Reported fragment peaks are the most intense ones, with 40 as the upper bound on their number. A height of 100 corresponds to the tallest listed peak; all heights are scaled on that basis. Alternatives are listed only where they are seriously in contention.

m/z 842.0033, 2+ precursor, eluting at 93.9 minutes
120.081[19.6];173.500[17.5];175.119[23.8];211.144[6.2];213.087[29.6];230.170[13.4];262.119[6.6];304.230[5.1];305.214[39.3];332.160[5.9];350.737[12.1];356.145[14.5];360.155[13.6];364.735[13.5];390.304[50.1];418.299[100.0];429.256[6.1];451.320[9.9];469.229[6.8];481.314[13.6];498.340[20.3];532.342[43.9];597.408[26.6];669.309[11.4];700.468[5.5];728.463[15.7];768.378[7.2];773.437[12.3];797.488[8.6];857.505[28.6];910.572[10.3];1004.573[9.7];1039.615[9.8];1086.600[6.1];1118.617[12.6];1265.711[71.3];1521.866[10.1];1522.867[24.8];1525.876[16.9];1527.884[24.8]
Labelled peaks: 175.119 [y1] | 498.340 [y4] | 597.408 [y5] | 797.488 [y7] | 910.572 [y8] | 1039.615 [y9] | 1265.711 [y11] | 418.299 [b1] | 773.437 [b4] | 1086.600 [b7] | 481.314 [y4-NH3] | 390.304 [a1] | 211.144 [PL internal] | 356.145 [PEE internal] | 469.229 [PEEL internal] | 669.309 [PEELAE internal] | 305.214 [tag ion]
Match: (+304.21)-LPEELAEVPLIR
ID confidence: 0.99
Molecular formula: C71[13C]7H132N16[15N]2O22
Theoretical neutral mass: 1681.9939 Da
Precursor neutral mass: 1681.992 Da

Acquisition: The sample was taken from Rattus norvegicus. Sample conditions: material: whole brain. Digestion: trypsin. The fragmentation method was HCD, and the measurements were made on Orbitrap Fusion.